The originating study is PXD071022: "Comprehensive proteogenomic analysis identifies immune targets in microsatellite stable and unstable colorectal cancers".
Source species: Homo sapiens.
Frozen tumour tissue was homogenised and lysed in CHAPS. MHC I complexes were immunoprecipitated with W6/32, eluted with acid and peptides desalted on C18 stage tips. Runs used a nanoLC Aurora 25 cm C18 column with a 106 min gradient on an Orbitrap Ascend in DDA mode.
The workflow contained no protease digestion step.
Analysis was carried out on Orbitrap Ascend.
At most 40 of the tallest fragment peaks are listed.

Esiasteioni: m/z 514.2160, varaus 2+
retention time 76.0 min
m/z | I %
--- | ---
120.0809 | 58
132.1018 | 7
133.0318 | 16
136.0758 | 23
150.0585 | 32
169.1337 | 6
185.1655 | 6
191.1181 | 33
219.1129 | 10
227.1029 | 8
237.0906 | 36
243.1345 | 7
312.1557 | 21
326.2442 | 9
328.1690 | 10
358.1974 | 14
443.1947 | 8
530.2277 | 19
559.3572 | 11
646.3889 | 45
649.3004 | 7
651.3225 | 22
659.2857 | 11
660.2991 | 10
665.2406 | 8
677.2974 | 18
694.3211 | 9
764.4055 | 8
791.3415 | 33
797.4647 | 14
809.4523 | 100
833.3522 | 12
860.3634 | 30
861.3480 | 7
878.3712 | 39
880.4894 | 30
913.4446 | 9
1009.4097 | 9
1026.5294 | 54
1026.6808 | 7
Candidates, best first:
* MPVDSFNSM: near certain, 98%
PTMs: none | Formula: C43H66N10O15S2 | Calculated mass: 1026.4151 Da | Mass error: +2.3 ppm | Cleavages seen: 6 of 8 | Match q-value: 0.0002 | From protein: Nuclear factor erythroid 2-related factor 3 (NFE2L3, Q9Y4A8) | Observed mass: 1026.417 Da
Interpreted peaks: y1 +M at 150.0585, y2 +S at 237.0906, b3 +MPV at 328.1690, b4 +D at 443.1947, b5 +S at 530.2277, b6 +F at 677.2974, b7 +N at 791.3415, b8 +S at 878.3712, b6-18 at 659.2857, b8-18 at 860.3634, b8-17 at 861.3480, a6 at 649.3004, internal PVD at 312.1557, internal PVDSFN at 660.2991, F immonium at 120.0809